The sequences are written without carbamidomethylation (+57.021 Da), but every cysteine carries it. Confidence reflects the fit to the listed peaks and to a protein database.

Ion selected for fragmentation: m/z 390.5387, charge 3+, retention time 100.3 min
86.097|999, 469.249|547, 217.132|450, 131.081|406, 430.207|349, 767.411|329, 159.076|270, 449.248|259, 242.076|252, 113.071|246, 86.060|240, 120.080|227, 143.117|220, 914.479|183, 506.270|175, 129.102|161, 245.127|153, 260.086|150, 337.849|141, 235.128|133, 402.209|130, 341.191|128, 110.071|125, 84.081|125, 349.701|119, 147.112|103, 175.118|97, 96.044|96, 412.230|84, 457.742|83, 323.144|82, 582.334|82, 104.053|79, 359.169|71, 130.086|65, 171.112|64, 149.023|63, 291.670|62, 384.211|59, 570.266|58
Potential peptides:
* GTPFGGALGAGHK	high
Precursor mass error: -4.0 ppm; Matched intensity: 77%; Bonds covered: 8 of 12; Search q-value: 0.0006; Stretches of unproven order: G1-T2, G5-A7, G11-H12
Ions assigned:
immonium K-NH3: 84.081
immonium L/I: 86.097
immonium H: 110.071
immonium F: 120.080
y1-H2O: 129.102
y1-NH3: 130.086
a2: 131.081
LG-CO internal: 143.117
y1: 147.112
b2: 159.076
LG internal: 171.112
PF-CO internal: 217.132
y5++: 235.128
PF internal: 245.127
y6++: 291.670
GAGH internal: 323.144
y11+++: 337.849
y3: 341.191
PFGG internal: 359.169
y9++: 384.211
y4: 412.230
PFGGA internal: 430.207
y10++: 457.742
y5: 469.249
y11++: 506.270
b7-H2O: 570.266
y6: 582.334
y9: 767.411
y10: 914.479

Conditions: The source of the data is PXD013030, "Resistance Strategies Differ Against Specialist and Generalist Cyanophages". Sample conditions: organism: Synechococcus; treatment: cyanophage infection. Cleaved with trypsin. Note that the data were acquired on Q Exactive with HCD fragmentation.